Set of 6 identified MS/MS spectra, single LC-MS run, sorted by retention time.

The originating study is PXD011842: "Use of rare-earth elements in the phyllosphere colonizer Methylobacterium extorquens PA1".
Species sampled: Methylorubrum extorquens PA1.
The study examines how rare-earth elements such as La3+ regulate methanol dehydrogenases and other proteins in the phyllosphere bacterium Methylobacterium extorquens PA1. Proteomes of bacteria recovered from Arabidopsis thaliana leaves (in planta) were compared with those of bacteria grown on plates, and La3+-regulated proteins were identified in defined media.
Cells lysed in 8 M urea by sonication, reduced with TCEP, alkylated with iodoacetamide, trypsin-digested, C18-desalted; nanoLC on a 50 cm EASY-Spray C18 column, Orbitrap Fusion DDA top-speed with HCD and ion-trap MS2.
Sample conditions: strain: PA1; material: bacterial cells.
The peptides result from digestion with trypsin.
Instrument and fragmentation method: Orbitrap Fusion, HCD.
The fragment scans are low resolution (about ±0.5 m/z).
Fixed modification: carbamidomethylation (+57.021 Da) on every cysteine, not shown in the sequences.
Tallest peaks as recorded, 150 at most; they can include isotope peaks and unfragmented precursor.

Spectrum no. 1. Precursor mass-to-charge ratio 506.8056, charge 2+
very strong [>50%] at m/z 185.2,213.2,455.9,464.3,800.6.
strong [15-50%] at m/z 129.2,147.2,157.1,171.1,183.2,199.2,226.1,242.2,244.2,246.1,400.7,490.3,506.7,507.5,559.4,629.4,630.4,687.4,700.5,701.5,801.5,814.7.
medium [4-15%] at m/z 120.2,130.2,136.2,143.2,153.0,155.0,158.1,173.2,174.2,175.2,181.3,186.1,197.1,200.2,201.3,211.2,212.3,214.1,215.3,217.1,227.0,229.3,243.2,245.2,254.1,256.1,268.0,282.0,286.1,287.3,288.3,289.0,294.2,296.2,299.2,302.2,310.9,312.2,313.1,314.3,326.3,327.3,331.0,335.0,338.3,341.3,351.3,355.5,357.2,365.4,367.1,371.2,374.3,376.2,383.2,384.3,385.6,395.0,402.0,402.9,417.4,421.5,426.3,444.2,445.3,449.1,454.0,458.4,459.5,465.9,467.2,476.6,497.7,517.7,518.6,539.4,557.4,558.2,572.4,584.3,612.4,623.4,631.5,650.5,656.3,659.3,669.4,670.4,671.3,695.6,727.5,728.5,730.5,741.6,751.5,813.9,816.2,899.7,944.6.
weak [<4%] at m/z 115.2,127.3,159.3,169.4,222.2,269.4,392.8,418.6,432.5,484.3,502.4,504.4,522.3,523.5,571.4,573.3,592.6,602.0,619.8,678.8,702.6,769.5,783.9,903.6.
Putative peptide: IVIQDSLPK
Conf.: 0.99
Competing matches: -
Precursor error: +0.2 ppm
Ions assigned: 185.2 a2 | 213.2 b2 | 800.6 y7 | 129.2 y1-H2O | 244.2 y2 | 687.4 y6 | 801.5 y7 isotope | 147.2 y1 | 559.4 y5 | 899.7 y8 | 444.2 y4 | 670.4 y6-NH3 | 357.2 y3 | 671.3 y6-NH3 isotope | 669.4 y6-H2O | 326.3 b3 | 751.5 b7-H2O | 769.5 b7

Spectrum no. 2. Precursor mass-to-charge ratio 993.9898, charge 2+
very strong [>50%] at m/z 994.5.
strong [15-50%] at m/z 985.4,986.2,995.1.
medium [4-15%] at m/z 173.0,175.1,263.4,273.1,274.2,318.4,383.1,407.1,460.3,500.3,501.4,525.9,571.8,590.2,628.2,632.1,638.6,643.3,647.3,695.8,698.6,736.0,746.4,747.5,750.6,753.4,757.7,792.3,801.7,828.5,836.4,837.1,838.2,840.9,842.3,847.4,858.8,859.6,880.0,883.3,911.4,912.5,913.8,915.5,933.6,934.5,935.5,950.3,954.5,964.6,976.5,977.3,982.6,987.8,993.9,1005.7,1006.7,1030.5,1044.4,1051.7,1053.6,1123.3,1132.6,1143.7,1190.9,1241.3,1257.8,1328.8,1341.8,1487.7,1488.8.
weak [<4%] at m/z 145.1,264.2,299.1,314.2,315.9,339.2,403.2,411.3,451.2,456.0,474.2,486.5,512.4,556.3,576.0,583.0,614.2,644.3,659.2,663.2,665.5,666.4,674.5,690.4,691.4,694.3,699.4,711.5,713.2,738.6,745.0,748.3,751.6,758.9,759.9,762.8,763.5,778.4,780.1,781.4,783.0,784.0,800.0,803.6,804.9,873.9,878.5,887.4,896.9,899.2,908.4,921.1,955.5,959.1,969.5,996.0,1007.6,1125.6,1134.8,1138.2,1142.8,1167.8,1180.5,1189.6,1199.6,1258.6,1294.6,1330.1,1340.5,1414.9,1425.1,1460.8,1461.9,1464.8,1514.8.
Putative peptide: ATVSDWANHASTVFPEVR
Conf.: 0.99
Competing matches: -
Precursor error: +2.8 ppm
Ions assigned: 985.4 precursor-H2O++ | 934.5 y8 | 500.3 y4 | 274.2 y2 | 647.3 y5 | 1053.6 b10 | 175.1 y1 | 847.4 y7 | 1005.7 y9 | 858.8 y15++ | 1487.7 b14 | 746.4 y6 | 173.0 b2 | 1488.8 b14 isotope | 403.2 y3 | 145.1 a2 | 474.2 b5

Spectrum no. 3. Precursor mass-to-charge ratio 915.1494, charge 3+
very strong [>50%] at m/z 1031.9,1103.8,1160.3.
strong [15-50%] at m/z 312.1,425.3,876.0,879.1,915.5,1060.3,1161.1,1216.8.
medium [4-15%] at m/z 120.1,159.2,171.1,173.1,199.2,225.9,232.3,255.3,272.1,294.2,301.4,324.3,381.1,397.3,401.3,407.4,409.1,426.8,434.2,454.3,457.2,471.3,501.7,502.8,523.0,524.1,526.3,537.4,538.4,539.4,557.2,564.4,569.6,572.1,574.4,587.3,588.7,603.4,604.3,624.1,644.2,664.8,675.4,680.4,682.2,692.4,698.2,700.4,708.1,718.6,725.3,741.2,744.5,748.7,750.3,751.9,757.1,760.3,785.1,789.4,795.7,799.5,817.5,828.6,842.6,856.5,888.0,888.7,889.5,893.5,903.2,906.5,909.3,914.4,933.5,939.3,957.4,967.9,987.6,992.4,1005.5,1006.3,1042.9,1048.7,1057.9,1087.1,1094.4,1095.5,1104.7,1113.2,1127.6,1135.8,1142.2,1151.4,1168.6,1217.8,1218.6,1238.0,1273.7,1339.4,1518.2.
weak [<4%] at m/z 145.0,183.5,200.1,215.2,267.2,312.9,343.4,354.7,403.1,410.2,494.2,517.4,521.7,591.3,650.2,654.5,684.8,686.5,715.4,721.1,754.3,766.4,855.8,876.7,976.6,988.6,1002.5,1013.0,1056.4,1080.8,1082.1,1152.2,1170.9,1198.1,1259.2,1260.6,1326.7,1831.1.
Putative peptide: TPLIISGPVDDRSELYVAVDTVMPR
Conf.: 0.99
Competing matches: -
Precursor error: +0.1 ppm
Protein match: Protein translocase subunit SecA (secA, B7KUB4)
Ions assigned: 1160.3 y21++ | 1103.8 y20++ | 1031.9 y18++ | 1060.3 y19++ | 312.1 b3 | 1216.8 y22++ | 425.3 b4 | 876.0 y15++ | 879.1 b16++ | 603.4 y5 | 888.7 y8 | 199.2 b2 | 1273.7 y23++ | 397.3 a4 | 538.4 b5 | 272.1 y2 | 987.6 y9 | 407.4 b4-H2O | 294.2 b3-H2O | 909.3 precursor-H2O+++ | 799.5 y7-H2O | 933.5 y16++ | 889.5 y8 isotope | 817.5 y7 | 700.4 y6-H2O | 604.3 y5 isotope | 403.1 y3 | 988.6 y9 isotope

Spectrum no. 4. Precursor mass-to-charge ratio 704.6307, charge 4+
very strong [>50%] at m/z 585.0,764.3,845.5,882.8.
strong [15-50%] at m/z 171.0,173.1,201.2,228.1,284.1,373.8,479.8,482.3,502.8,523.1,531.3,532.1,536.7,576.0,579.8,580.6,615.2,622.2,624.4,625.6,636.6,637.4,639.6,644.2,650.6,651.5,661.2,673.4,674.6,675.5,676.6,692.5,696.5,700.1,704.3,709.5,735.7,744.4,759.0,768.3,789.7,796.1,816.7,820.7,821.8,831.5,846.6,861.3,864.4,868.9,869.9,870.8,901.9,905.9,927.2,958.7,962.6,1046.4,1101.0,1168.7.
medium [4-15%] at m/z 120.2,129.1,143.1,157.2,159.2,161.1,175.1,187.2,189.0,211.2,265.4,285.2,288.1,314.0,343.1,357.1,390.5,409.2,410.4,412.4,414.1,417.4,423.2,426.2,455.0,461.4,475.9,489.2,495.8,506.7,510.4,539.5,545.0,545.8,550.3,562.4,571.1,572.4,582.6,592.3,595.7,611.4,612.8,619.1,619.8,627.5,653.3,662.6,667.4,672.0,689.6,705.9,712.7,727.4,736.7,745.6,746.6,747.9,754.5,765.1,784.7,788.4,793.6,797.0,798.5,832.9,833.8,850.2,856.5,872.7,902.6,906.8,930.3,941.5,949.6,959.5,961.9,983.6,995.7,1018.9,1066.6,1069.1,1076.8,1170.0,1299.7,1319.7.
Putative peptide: IGGTDFDRNLSLGAVMPLLGLGSPMKR
Conf.: 0.99
Competing matches: -
Precursor error: +1.9 ppm
Ions assigned: 585.0 y11++ | 764.3 y15++ | 882.8 y25+++ | 845.5 y8 | 735.7 y14++ | 531.3 y4 | 675.5 y6 | 901.9 y26+++ | 864.4 y17++ | 650.6 y12++ | 820.7 y16++ | 1168.7 y11 | 171.0 b2 | 846.6 y8 isotope | 228.1 b3 | 958.7 y9 | 709.5 b14++ | 759.0 b15++ | 788.4 y7 | 959.5 y9 isotope | 120.2 imm(F) | 175.1 y1 | 1299.7 y12

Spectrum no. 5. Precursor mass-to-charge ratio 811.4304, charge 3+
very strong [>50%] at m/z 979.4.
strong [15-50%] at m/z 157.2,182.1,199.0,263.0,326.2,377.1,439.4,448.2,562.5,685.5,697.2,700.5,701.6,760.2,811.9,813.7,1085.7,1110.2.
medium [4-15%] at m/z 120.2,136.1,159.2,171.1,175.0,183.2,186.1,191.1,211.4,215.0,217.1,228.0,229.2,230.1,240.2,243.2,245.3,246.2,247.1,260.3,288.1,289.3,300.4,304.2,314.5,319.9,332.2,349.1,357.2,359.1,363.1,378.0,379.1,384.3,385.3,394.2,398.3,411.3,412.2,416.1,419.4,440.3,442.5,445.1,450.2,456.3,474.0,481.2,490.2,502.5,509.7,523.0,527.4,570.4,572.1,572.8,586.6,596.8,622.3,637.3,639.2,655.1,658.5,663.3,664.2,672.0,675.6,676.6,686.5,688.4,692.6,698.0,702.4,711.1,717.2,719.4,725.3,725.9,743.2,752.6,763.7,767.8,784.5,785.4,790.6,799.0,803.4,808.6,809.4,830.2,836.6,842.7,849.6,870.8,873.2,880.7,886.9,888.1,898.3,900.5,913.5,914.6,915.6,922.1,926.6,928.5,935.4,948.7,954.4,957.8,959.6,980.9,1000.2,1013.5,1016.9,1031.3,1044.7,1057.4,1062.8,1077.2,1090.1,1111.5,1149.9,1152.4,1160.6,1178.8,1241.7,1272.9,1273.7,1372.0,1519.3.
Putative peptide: DM[Oxidation]GGVPDLLFVIDTNKEQLAIK
Conf.: 0.99
Competing matches: -
Precursor error: +1.0 ppm
Protein match: Small ribosomal subunit protein uS2 (rpsB, A9W4G3)
Ions assigned: 979.4 y17++ | 1085.7 y20++ | 377.1 b4 | 760.2 y13++ | 448.2 a5 | 263.0 b2 | 1272.9 y11 | 1057.4 y19++ | 914.6 b9 | 873.2 y15++ | 637.3 y11++ or b12++ | 688.4 b7 | 120.2 imm(F) | 243.2 y2-NH3 | 915.6 b9 isotope | 378.0 b4 isotope | 1160.6 b11 | 1372.0 y12 | 1044.7 y9 | 260.3 y2

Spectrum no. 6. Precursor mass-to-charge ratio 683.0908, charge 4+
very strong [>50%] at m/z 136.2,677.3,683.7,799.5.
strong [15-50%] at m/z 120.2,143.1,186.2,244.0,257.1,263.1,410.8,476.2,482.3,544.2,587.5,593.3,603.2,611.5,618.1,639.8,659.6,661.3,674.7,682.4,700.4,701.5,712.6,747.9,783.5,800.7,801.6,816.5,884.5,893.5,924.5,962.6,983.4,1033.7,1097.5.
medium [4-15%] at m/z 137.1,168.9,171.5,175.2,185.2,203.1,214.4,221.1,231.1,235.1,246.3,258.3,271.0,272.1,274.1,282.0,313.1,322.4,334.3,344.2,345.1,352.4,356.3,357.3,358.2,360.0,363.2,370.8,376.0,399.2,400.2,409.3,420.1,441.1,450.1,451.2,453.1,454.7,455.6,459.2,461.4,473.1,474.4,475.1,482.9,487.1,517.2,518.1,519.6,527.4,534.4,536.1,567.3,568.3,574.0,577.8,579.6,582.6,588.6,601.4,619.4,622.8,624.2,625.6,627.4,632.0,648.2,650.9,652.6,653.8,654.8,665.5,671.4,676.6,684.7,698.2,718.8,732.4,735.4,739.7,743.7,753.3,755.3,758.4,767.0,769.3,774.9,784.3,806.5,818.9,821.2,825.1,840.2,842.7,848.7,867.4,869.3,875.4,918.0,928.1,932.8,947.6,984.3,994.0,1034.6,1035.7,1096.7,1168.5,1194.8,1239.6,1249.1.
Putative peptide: KVDPFIVYAMAAAGQALDDADWHPK
Conf.: 0.99
Competing matches: -
Precursor error: +0.8 ppm
Ions assigned: 799.5 b7 | 136.2 imm(Y) | 783.5 y15++ | 983.4 y8 | 700.4 b6 | 800.7 b7 isotope | 884.5 y17++ | 747.9 y14++ | 587.5 b5 | 701.5 b6 isotope | 962.6 b8 | 1033.7 b9 | 712.6 y13++ | 120.2 imm(F) | 363.2 y3-H2O | 588.6 b5 isotope | 984.3 y8 isotope | 567.3 y4 | 1034.6 b9 isotope